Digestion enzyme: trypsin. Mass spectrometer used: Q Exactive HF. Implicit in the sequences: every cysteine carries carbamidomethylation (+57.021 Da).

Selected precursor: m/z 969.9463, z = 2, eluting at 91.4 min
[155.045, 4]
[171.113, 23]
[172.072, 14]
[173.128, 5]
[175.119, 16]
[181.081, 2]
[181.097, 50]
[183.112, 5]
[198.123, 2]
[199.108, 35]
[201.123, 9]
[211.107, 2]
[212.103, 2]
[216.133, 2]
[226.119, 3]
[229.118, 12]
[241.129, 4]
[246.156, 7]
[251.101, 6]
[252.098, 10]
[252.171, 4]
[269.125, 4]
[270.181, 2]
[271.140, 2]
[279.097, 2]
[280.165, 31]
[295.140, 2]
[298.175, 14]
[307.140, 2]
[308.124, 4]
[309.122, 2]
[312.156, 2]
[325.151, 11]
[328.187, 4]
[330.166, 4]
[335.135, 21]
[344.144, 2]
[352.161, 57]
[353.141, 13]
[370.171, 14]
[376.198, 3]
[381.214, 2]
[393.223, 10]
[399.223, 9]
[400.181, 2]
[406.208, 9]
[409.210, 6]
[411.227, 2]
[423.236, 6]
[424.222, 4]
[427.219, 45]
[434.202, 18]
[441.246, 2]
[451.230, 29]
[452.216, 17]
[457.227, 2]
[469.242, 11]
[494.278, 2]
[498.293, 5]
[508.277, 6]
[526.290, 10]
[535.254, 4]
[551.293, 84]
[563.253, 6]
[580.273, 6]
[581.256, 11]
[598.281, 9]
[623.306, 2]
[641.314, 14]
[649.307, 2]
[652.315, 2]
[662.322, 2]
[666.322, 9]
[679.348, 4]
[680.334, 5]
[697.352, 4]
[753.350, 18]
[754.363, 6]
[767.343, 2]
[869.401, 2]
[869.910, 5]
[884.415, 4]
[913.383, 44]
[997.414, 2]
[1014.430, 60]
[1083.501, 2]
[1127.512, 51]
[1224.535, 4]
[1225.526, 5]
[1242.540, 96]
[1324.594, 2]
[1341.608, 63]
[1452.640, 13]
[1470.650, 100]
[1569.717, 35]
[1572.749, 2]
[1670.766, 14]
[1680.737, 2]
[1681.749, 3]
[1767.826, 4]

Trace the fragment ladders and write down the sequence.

The precursor is at m/z 969.9463, its charge is 2+, and its neutral mass is 1937.878 Da.

y fragments, read from the C-terminus, starting with one water and one proton (19.018):
y1 175.119: +156.101 = R
y2 246.156: +71.037 = A
y3 393.223: +147.067 = F
y5 551.293: +158.070 = tentatively A + S, or G + T, order unknown
y6 666.322: +115.029 = D
y7 753.350: +87.028 = S
y8 913.383: +160.033 = C(+57.02)
y9 1014.430: +101.047 = T
y10 1127.512: +113.082 = L/I
y11 1242.540: +115.028 = D
y12 1341.608: +99.068 = V
y13 1470.650: +129.042 = E
y14 1569.717: +99.067 = V
y15 1670.766: +101.049 = T
y16 1767.826: +97.060 = P
The last y ion falls 171.06 short of MH+, which corresponds to tentatively G + N, order unknown

Reading the b ions from the N-terminus, with a proton (1.007) as the start:
b2 172.072: +171.065 = tentatively G + N, order unknown
b3 269.125: +97.053 = P
b4 370.171: +101.046 = T
b5 469.242: +99.071 = V
b6 598.281: +129.039 = E
b7 697.352: +99.071 = V

That gives (171.065 Da)PTVEVDLTCSD(158.070 Da)FAR; these steps do not settle the rest. I and L are not distinguished.

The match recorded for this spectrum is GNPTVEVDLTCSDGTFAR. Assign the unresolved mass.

Gap 171.065 -> GN (171.064)
Gap 158.070 -> GT (158.069)
Total: 1937.879 Da calculated, 1937.878 Da from the precursor.

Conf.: 0.99
Fragment matches: 175.119 -> y1+; 246.156 -> y2+; 393.223 -> y3+; 551.293 -> y5+; 666.322 -> y6+; 753.350 -> y7+; 913.383 -> y8+; 1014.430 -> y9+; 1127.512 -> y10+; 1242.540 -> y11+; 1341.608 -> y12+; 1470.650 -> y13+; 1569.717 -> y14+; 1670.766 -> y15+; 1767.826 -> y16+; 884.415 -> y16++; 172.072 -> b2+; 269.125 -> b3+; 370.171 -> b4+; 469.242 -> b5+; 598.281 -> b6+; 697.352 -> b7+; 376.198 -> y3-NH3+; 997.414 -> y9-NH3+; 1224.535 -> y11-H2O+; 1225.526 -> y11-NH3+; 1324.594 -> y12-NH3+; 1452.640 -> y13-H2O+; 155.045 -> b2-NH3+; 252.098 -> b3-NH3+; 352.161 -> b4-H2O+; 353.141 -> b4-NH3+; 451.230 -> b5-H2O+; 452.216 -> b5-NH3+; 580.273 -> b6-H2O+; 581.256 -> b6-NH3+; 679.348 -> b7-H2O+; 241.129 -> a3+; 441.246 -> a5+; 171.113 -> int PT-CO; 173.128 -> int TV-CO; 181.097 -> int PT-H2O; 183.112 -> int TV-H2O; 199.108 -> int PT; 201.123 -> int TV; 211.107 -> int VE-H2O; 212.103 -> int NP; 229.118 -> int VE; 280.165 -> int PTV-H2O; 298.175 -> int PTV; 312.156 -> int TVE-H2O; 328.187 -> int VEV; 330.166 -> int TVE; 344.144 -> int EVD; 427.219 -> int PTVE; 457.227 -> int EVDL; 526.290 -> int PTVEV; 641.314 -> int PTVEVD